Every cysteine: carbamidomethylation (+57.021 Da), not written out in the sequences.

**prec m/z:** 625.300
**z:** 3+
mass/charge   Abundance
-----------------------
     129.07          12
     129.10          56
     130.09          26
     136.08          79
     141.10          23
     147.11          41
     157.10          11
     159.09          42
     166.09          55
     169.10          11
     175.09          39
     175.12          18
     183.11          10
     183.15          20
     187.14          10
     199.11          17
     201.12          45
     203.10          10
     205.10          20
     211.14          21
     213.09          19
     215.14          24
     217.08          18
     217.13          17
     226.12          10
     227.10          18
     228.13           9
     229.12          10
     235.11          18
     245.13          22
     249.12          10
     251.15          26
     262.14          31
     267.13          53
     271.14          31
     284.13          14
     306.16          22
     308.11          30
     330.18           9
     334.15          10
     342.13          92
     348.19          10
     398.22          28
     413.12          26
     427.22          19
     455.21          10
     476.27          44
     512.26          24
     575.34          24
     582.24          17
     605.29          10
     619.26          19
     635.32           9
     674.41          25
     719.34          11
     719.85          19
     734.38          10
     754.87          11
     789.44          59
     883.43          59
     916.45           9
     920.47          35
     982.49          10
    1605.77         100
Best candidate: TDTTYPAGFMDVVTIDK
Probability correct: 99%
Other contenders: none
Calculated monoisotopic mass: 1872.8815 Da; From protein: 40S ribosomal protein S4 (NEMVEDRAFT_v1g173646, A7SRV8); Residues: 78-94; Protein's organism: Nematostella vectensis; Observed mass: 1872.878 Da; Residues whose order the peaks leave open: T1-D2, T3-Y5, P6-F9, T14-I15
What each peak is: 136.08 is Y immonium; 789.44 is y(7); 129.10 is y(1)-H2O; 476.27 is y(4); 147.11 is y(1); 920.47 is y(8); 262.14 is y(2); 130.09 is y(1)-NH3; 674.41 is y(6); 575.34 is y(5); 719.85 is y(13)-NH3++; 619.26 is int. PAGFMD; 217.08 is b(2); 582.24 is b(5); 226.12 is int. PAG

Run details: The sample was sourced from Nematostella vectensis. Digest: trypsin. Analysis was carried out on Q Exactive. The software merged each recognised isotope cluster into one peak at charge 1.